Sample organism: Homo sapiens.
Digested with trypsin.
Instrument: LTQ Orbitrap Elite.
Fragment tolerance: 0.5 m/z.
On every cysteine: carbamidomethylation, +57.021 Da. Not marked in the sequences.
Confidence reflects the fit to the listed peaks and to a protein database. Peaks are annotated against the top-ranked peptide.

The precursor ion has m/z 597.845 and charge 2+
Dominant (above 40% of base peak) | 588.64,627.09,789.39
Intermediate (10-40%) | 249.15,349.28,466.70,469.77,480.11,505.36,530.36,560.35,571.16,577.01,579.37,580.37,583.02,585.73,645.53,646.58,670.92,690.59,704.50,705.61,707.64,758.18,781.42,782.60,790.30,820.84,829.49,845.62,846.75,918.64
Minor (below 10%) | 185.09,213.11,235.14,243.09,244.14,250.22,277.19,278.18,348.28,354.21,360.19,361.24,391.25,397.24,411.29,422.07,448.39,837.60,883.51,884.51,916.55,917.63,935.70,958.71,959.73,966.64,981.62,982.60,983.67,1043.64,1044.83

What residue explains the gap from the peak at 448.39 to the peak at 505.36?
The spacing comes out at 56.97. That corresponds to glycine (G), residue mass 57.02.

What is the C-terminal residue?
Lysine, K.

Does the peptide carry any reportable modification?
Yes. To report: a SILAC label on K10.

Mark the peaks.
y3 349.28
y4 448.39
y5 505.36
y8 918.64
b2 277.19
b3 391.25
b5 690.59
b7 846.75
y2-NH3 235.14
b4-NH3 560.35
b7-NH3 829.49
a2 249.15
precursor-H2O 2+ 588.64

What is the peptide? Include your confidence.
  YLNWIGVPTK[Label:2H(4)]: 0.99

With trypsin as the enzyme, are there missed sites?
It has none.

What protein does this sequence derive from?
6-phosphofructo-2-kinase/fructose-2,6-bisphosphatase 2 (PFKFB2, O60825), residues 61 to 70 (other genes whose proteins hold it: 1).